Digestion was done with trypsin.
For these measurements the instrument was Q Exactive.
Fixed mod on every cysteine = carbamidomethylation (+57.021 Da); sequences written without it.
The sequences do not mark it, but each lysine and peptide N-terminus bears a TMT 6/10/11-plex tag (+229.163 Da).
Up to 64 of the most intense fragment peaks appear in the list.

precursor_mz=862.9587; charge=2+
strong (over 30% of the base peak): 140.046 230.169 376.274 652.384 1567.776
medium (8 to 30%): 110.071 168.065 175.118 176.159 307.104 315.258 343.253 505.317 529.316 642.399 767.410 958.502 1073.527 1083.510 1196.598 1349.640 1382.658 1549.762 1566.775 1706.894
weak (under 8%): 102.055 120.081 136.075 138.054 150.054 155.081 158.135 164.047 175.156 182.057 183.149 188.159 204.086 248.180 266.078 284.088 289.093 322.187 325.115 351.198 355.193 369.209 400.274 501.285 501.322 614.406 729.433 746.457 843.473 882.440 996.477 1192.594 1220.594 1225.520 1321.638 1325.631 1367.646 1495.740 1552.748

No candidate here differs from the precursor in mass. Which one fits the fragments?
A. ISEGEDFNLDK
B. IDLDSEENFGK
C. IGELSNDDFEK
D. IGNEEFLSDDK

The peptide is IGELSNDDFEK (C).

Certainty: 0.99
Peak assignments: 102.055 imm. E | 120.081 imm. F | 230.169 intact tag | 315.258 a1 | 343.253 b1 | 376.274 y1 | 400.274 b2 | 501.322 a3 | 505.317 y2 | 529.316 b3 | 614.406 a4 | 642.399 b4 | 652.384 y3 | 729.433 b5 | 767.410 y4 | 843.473 b6 | 882.440 y5 | 958.502 b7 | 996.477 y6 | 1073.527 b8 | 1083.510 y7 | 1192.594 a9 | 1196.598 y8 | 1220.594 b9 | 1321.638 a10 | 1325.631 y9 | 1349.640 b10 | 1382.658 y10